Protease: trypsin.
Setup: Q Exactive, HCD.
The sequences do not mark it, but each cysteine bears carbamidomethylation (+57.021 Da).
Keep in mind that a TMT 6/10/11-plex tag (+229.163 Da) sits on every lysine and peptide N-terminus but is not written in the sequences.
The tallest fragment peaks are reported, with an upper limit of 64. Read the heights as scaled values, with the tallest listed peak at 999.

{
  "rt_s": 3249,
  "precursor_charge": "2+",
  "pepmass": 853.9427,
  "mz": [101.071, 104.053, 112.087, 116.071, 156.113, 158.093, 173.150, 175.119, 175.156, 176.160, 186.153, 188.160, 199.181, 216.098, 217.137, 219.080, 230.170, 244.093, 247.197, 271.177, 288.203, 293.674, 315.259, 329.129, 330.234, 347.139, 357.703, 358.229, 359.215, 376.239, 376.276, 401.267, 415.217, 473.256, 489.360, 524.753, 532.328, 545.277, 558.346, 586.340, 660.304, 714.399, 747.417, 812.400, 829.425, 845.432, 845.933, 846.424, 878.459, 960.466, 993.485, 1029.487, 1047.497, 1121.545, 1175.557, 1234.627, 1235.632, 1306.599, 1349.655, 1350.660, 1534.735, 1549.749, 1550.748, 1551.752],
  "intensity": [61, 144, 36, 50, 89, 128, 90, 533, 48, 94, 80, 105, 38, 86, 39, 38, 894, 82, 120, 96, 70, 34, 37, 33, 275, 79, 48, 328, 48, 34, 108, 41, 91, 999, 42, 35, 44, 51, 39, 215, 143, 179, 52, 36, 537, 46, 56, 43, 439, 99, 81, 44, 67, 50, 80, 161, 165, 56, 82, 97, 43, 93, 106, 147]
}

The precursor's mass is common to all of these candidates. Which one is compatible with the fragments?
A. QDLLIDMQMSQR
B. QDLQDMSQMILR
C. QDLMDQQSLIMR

Answer: B
Matches (b and y ions) = 7 for A, 18 for B and 11 for C.

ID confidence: high, 99%
Annotation: 101.07 immonium Q | 104.05 immonium M | 112.09 immonium R-NH3 | 158.09 y_1-NH3 | 175.12 y_1 | 216.10 SQ internal | 219.08 MS internal | 230.17 whole tag | 244.09 QD internal | 271.18 y_2-NH3 | 288.20 y_2 | 329.13 MSQ-H2O internal | 330.23 a_1 | 347.14 MSQ internal | 358.23 b_1 | 473.26 b_2 | 532.33 y_4 | 558.35 a_3 | 586.34 b_3 | 714.40 b_4 | 747.42 y_6 | 812.40 b_5-NH3 | 829.43 b_5 | 845.43 parent-NH3(2+) | 845.93 parent-NH3(2+) M+1 | 878.46 y_7 | 960.47 b_6 | 993.49 y_8 | 1029.49 b_7-H2O | 1047.50 b_7 | 1121.55 y_9 | 1175.56 b_8 | 1234.63 y_10 | 1235.63 y_10 M+1 | 1306.60 b_9 | 1349.66 y_11 | 1350.66 y_11 M+1